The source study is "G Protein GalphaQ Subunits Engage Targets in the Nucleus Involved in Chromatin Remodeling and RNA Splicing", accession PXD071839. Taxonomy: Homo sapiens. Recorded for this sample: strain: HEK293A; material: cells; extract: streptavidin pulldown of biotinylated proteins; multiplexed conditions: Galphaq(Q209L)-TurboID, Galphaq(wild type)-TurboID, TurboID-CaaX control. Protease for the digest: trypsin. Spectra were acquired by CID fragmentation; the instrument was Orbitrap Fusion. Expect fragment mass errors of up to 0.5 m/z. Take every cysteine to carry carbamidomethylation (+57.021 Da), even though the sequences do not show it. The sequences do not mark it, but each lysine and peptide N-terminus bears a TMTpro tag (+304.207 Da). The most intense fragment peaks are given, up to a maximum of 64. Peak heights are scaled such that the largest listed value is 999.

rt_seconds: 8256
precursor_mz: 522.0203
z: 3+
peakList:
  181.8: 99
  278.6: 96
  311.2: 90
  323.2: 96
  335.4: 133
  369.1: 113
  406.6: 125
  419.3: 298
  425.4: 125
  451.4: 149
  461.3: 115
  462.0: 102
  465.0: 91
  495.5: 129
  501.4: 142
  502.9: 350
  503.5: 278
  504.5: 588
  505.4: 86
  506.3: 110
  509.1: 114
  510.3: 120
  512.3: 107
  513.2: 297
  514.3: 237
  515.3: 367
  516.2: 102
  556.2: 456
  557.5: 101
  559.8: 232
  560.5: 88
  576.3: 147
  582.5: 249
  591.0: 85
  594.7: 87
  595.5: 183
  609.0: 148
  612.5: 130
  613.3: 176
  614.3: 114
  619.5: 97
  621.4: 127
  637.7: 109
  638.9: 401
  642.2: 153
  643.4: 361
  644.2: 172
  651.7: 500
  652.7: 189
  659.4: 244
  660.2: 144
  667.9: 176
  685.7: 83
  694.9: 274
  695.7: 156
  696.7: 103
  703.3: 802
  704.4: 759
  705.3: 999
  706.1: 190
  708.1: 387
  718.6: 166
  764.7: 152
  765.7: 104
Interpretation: KLAELLLR
Assignment confidence: high
Mods: only the fixed ones; Formula: C60[13C]14H132N14[15N]4O17; Error: +1.4 ppm; Explained intensity: 7%; Cleavages seen: 3 of 7; Protein match: Kinase D-interacting substrate of 220 kDa (KIDINS220, Q9ULH0); Position in protein: 382-389; Neutral mass: 1563.039 Da
Annotated peaks:
643.4 → y5
582.5 → b5++
638.9 → b6++